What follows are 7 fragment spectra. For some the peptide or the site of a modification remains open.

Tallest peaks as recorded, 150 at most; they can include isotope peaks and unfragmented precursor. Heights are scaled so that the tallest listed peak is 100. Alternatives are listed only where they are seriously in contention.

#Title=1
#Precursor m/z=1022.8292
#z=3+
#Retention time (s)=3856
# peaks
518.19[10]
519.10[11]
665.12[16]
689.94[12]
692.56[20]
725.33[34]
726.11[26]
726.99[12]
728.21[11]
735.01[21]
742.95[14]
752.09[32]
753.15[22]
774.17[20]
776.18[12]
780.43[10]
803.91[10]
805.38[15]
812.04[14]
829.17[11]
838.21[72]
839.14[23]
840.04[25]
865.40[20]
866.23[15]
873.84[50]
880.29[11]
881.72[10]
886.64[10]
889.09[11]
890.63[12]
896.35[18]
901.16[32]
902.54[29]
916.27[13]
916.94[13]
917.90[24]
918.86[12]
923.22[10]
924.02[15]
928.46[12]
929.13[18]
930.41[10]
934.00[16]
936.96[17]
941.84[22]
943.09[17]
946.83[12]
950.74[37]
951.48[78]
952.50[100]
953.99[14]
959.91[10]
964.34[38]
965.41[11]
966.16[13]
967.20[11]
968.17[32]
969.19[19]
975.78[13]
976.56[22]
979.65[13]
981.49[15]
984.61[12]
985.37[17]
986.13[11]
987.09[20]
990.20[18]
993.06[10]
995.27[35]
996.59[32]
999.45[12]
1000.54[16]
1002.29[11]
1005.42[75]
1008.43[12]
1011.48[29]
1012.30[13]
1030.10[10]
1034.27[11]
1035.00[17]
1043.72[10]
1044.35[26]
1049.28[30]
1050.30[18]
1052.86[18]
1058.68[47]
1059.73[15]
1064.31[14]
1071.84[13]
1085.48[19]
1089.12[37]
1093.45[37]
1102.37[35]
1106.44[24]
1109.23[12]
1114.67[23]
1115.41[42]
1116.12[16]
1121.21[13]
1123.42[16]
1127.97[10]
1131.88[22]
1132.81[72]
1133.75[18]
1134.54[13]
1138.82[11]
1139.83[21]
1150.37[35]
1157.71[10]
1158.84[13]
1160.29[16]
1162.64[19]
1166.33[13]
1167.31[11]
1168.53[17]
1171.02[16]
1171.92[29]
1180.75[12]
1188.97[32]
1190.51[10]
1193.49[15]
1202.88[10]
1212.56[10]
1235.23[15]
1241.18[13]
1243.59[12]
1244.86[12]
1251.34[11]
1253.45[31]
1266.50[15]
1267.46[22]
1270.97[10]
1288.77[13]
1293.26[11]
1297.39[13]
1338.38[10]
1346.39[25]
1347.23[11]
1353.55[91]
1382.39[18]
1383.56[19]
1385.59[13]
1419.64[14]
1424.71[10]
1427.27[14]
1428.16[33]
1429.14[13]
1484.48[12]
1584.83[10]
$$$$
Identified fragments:
m/z 951.48: y_8
m/z 1132.81: b_10
m/z 838.21: y_7
m/z 725.33: y_6
m/z 1114.67: b_20(2+) or b_10-H2O
m/z 839.14: y_7+i
m/z 1133.75: b_10+i
m/z 1266.50: y_11
m/z 742.95: b_13(2+)
m/z 1427.27: y_25(2+)
Peptide: VLYDAEISQIHQSVTDTN[Deamidated]VILSM[Oxidation]DNSR at M+1 (70%); alternatively VLYDAEISQIHQ[Deamidated]SVTDTN[Deamidated]VILSM[Oxidation]DNSR (10%)
Precursor neutral mass: 3065.466 Da (M+1 peak)

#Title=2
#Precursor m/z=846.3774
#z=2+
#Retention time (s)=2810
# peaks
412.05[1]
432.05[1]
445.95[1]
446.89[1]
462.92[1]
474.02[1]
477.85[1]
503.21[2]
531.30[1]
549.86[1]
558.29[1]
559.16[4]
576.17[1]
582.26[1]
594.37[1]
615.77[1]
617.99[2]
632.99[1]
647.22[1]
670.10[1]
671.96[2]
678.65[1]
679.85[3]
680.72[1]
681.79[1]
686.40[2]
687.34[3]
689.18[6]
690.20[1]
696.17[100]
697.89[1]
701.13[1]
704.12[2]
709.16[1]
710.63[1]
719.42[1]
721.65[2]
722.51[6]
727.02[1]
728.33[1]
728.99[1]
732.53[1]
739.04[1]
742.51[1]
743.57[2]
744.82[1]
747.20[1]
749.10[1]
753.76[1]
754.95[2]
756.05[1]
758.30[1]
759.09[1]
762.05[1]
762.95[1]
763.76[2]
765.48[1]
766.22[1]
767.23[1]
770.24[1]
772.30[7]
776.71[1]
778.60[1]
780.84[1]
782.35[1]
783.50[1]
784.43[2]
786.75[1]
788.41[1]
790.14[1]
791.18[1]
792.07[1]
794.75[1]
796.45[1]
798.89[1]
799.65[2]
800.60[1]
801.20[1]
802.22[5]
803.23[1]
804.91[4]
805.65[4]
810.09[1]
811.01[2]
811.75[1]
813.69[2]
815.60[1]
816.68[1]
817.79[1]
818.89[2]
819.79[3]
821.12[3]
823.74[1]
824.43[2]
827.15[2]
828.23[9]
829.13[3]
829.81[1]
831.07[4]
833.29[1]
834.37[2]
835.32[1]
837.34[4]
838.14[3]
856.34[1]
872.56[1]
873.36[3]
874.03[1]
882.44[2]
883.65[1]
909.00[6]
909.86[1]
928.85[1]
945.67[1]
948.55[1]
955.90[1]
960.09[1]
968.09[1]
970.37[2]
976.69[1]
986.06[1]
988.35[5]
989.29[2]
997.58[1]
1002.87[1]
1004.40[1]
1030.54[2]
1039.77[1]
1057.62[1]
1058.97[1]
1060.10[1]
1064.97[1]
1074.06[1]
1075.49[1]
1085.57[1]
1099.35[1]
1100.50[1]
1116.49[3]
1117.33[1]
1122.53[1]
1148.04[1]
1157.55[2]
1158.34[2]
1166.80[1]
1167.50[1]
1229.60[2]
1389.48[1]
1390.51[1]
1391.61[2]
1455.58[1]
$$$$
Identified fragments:
m/z 689.18: y_6
m/z 988.35: y_9
m/z 559.16: b_5-NH3
m/z 837.34: parent-H2O(2+)
m/z 687.34: b_6-NH3
m/z 1116.49: y_10
m/z 617.99: y_5
m/z 989.29: y_9+i
m/z 704.12: b_6
m/z 1117.33: y_10+i
m/z 690.20: y_6+i
Peptide: QC[Methylthio]ANLQN[Deamidated]AIADAEQR (90%)
PTMs: methylthio (MMTS) blocking on C2 and deamidation on N7
Error: -0.0 ppm
Species: Homo sapiens
Precursor neutral mass: 1690.740 Da

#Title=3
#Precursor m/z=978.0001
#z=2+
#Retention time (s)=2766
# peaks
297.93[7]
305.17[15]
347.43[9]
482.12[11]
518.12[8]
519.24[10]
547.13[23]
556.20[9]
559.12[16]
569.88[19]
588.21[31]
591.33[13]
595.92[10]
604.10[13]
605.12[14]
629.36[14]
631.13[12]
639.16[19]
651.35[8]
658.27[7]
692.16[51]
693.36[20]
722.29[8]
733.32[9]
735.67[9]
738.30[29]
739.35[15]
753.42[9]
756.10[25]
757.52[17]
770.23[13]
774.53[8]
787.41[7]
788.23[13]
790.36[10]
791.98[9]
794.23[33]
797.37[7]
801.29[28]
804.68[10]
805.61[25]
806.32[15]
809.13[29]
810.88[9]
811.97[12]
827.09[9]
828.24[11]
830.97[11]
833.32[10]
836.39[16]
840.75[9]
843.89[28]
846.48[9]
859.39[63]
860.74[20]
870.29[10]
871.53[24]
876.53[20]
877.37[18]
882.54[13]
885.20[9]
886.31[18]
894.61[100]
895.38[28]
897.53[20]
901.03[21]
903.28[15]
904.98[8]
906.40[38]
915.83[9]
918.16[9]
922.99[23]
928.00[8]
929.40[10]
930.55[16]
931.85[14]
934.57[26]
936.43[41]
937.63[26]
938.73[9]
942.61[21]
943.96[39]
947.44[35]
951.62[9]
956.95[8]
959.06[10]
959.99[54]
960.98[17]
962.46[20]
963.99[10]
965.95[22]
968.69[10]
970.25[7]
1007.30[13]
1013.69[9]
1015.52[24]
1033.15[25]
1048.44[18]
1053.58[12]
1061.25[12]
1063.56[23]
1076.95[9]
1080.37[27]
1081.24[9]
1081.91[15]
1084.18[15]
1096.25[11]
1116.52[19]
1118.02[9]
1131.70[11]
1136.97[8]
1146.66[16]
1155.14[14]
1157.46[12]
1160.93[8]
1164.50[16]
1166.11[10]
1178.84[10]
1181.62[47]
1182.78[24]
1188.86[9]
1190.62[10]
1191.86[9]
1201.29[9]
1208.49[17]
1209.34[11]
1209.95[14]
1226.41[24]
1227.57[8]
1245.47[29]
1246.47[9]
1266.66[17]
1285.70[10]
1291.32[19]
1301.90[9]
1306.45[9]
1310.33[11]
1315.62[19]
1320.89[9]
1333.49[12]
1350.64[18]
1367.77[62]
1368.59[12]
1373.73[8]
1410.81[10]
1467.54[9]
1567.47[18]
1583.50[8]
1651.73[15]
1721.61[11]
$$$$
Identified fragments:
m/z 1367.77: y_14
m/z 692.16: y_7
m/z 1181.62: y_12
m/z 906.40: y_9
m/z 588.21: b_6
m/z 1245.47: b_13-H2O
m/z 1080.37: y_11
m/z 1182.78: y_12+i
m/z 962.46: b_10
m/z 693.36: y_7+i
m/z 1350.64: b_14
m/z 305.17: y_3
m/z 605.12: y_6
m/z 1368.59: y_14+i
m/z 1246.47: b_13-H2O+i
m/z 1081.24: y_11+i
m/z 518.12: y_5
m/z 774.53: b_8
m/z 787.41: y_8-H2O
m/z 658.27: b_7-NH3
Peptide: SSNVTVSVTSSTISSNVASK (99%)
PTMs: none
Error: +0.1 ppm
Species: Homo sapiens
Precursor neutral mass: 1953.986 Da

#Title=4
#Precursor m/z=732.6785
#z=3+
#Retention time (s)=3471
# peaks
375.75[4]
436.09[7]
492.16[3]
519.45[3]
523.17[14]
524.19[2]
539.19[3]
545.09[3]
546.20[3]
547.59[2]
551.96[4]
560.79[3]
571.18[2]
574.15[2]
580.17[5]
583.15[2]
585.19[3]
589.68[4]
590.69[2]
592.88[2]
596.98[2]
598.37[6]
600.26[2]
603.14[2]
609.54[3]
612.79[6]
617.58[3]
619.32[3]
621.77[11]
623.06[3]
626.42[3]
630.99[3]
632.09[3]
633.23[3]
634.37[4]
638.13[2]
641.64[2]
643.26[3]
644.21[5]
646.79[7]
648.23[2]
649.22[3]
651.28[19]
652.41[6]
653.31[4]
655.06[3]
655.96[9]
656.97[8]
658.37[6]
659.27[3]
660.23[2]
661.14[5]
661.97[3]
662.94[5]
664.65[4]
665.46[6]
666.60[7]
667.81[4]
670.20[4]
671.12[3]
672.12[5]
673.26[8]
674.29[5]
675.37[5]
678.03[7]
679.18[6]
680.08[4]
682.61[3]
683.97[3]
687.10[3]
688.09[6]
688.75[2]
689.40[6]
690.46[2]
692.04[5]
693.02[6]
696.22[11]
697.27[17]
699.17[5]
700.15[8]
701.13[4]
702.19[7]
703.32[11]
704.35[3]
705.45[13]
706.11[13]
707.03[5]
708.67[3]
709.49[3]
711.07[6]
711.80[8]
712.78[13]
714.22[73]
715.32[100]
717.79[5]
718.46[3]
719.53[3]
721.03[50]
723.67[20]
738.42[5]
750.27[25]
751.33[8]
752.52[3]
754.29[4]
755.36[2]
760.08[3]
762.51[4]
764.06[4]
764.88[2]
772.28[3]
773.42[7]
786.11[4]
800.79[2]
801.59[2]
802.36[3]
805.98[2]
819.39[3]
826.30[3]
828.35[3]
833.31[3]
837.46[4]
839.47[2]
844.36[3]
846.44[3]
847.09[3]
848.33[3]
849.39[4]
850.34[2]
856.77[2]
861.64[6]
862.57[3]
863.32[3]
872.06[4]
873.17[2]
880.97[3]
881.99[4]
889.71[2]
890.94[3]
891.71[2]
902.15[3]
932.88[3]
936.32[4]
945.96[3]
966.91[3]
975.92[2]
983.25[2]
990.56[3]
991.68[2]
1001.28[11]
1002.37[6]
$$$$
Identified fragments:
m/z 750.27: y_6
m/z 723.67: b_13(2+)
m/z 651.28: y_5
m/z 523.17: y_4
m/z 712.78: y_13(2+)
m/z 1001.28: b_8
m/z 621.77: b_11-H2O(2+)
m/z 751.33: y_6+i
m/z 436.09: y_3
m/z 1002.37: b_8+i
m/z 652.41: y_5+i
m/z 849.39: y_7
m/z 545.09: b_4
m/z 850.34: y_7+i
m/z 524.19: y_4+i
Peptide: EYTC[Trioxidation]KVTQGTTSVVQSFNR (85%)
PTMs: trioxidation on C4
Error: -1.3 ppm
Precursor neutral mass: 2195.014 Da

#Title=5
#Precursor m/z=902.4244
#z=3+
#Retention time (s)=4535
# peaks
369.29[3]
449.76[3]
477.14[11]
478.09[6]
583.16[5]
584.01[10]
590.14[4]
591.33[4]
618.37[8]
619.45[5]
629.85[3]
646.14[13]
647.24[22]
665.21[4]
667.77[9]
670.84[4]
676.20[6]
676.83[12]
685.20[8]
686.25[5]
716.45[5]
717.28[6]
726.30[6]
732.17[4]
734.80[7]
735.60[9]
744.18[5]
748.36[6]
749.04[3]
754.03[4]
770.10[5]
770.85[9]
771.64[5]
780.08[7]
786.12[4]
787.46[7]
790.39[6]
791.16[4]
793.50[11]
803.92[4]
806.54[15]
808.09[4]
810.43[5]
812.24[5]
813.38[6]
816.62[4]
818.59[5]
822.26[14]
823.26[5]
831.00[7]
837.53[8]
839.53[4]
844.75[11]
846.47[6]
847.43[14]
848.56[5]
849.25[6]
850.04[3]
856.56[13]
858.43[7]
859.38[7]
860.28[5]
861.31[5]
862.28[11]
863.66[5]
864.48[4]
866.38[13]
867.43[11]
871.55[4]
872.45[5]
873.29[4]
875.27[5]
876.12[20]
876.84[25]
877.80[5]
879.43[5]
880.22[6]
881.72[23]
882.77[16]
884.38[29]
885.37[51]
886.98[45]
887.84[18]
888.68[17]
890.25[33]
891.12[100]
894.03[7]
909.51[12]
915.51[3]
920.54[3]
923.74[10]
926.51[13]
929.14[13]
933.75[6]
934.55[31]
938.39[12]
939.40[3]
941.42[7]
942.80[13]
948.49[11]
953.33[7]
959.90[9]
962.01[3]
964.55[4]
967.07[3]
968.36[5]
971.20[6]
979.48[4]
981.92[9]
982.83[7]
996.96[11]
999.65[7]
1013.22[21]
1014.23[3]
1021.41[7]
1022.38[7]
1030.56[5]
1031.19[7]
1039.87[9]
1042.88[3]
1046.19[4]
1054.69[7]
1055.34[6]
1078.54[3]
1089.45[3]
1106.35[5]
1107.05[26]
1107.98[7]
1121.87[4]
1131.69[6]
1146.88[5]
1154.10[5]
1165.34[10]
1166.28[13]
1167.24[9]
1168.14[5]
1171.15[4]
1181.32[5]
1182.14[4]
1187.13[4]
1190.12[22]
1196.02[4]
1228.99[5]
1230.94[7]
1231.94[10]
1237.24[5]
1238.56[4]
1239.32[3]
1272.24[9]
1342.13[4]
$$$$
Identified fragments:
m/z 876.84: b_19(2+)
m/z 646.14: y_5
m/z 866.38: y_7
m/z 477.14: y_8(2+)
m/z 1165.34: y_10
m/z 1231.94: y_25(2+)
m/z 981.92: y_19(2+)
m/z 770.85: b_17(2+)
m/z 953.33: y_8
m/z 717.28: y_6
Peptide: QITSGPSAIGGSITVVAPDSC[Methylthio]APC[Methylthio]QPR at M+1 (85%)
PTMs: methylthio (MMTS) blocking on C21 and methylthio (MMTS) blocking on C24
Species: Homo sapiens
Precursor neutral mass: 2704.251 Da (M+1 peak)

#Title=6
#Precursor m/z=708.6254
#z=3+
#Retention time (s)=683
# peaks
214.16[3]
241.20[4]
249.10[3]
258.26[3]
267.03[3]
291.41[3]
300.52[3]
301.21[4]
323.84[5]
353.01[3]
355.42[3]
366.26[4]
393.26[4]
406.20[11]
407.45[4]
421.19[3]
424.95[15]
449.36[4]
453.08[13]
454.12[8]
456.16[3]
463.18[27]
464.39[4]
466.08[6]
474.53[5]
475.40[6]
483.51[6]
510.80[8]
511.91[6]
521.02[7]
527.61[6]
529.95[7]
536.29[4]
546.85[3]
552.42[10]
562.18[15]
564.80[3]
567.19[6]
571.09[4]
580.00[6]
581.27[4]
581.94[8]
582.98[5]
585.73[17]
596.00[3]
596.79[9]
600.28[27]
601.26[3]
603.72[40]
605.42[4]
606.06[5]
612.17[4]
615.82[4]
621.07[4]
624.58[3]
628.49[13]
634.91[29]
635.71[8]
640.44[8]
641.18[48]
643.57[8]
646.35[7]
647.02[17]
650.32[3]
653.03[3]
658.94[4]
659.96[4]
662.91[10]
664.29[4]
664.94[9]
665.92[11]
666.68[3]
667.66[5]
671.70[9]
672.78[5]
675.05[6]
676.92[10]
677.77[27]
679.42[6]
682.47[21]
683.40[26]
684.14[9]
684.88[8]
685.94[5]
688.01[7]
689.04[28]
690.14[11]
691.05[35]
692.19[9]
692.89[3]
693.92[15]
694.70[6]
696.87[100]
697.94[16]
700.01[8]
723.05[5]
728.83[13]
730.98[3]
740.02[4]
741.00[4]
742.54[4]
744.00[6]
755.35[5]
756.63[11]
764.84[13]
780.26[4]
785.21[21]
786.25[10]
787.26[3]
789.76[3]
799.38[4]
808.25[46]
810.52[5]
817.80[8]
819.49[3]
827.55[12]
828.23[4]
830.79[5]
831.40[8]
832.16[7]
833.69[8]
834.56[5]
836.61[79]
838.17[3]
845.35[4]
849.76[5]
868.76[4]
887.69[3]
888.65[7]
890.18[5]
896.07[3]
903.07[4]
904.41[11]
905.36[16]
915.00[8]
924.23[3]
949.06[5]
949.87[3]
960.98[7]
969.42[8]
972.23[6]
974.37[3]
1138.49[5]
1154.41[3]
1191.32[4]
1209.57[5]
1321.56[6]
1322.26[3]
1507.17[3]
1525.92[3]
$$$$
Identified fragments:
m/z 836.61: y_18(2+)
m/z 808.25: y_17(2+)
m/z 677.77: y_14(2+)
m/z 600.28: y_6
m/z 463.18: y_5
m/z 683.40: b_7
m/z 905.36: y_19(2+)
m/z 562.18: y_11(2+)
m/z 764.84: y_16(2+)
m/z 406.20: y_4
m/z 596.79: y_12-H2O(2+) or b_19-H2O(3+)
m/z 969.42: y_20(2+)
m/z 640.44: y_13-H2O(2+)
m/z 601.26: y_6+i
Peptide: GEQHGSSSGSSSSYGQ[Deamidated]HGSGSR (80%)
Precursor neutral mass: 2122.854 Da

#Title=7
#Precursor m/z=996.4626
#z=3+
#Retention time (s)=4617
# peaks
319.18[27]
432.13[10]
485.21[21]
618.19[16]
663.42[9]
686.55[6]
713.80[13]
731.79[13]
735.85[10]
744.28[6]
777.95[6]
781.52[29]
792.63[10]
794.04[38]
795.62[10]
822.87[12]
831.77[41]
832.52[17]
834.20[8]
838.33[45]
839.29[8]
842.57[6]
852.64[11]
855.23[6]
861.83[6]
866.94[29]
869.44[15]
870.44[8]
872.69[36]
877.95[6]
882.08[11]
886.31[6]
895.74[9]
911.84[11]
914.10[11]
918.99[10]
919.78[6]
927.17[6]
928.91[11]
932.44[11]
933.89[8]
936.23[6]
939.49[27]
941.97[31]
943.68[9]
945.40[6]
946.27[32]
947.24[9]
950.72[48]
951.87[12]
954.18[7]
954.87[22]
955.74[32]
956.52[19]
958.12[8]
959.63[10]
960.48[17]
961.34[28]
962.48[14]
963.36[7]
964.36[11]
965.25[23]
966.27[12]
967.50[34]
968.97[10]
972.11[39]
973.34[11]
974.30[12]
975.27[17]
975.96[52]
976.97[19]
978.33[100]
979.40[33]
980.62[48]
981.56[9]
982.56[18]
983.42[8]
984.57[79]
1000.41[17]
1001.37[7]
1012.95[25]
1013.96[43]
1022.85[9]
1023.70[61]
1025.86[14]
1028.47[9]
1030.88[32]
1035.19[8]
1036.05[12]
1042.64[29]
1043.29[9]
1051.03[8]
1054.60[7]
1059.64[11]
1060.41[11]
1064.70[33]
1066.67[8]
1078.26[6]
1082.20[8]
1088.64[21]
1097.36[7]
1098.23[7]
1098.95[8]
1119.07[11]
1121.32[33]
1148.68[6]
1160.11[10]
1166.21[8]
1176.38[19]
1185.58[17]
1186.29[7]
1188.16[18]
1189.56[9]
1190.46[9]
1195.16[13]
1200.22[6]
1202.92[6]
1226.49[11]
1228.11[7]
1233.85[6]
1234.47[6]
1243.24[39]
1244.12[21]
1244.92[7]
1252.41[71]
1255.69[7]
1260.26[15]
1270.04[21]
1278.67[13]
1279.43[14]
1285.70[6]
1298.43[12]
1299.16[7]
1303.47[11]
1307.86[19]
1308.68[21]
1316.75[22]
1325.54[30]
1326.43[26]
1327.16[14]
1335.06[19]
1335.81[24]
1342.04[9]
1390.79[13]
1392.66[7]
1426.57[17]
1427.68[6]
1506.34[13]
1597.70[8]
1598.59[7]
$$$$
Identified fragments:
m/z 1252.41: y_24(2+)
m/z 950.72: b_19(2+)
m/z 838.33: y_8
m/z 831.77: y_16(2+)
m/z 1243.24: b_24(2+)
m/z 946.27: y_18(2+)
m/z 1325.54: b_13
m/z 781.52: y_7 or y_15(2+)
m/z 319.18: y_3
m/z 1326.43: b_13+i
m/z 1316.75: y_25(2+)
m/z 485.21: b_5
m/z 1088.64: y_10
m/z 1335.06: b_26(2+)
m/z 982.56: b_10
m/z 1426.57: b_14
m/z 1185.58: b_23(2+)
m/z 618.19: y_6
m/z 869.44: b_9
m/z 1278.67: b_25(2+)
m/z 713.80: b_14(2+)
m/z 1390.79: y_13
m/z 1226.49: b_12
m/z 1303.47: y_12
m/z 1160.11: y_22(2+)
m/z 432.13: y_4
m/z 1189.56: y_11
m/z 983.42: b_10+i
m/z 1597.70: b_16
m/z 870.44: b_9+i
m/z 839.29: y_8+i
m/z 1097.36: b_11
m/z 1598.59: b_16+i
m/z 1285.70: y_12-H2O
m/z 1427.68: b_14+i
Peptide: NAGLEPSSIIDEVTGNSNTSYGYDALN[Deamidated]GK (95%)
PTMs: deamidation on N27
Error: -0.7 ppm
Species: Caenorhabditis elegans
Precursor neutral mass: 2986.366 Da

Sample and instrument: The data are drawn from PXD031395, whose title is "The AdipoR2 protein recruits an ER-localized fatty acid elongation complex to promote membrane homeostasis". Organisms in this study: Caenorhabditis elegans and Homo sapiens. Recorded for this sample: material: whole worms; extract: anti-HA immunoprecipitate; method: Orbitrap Fusion, CID ion trap. Cleavage enzyme: trypsin. Fragmentation method: CID. Expect fragment mass errors of up to 0.5 m/z.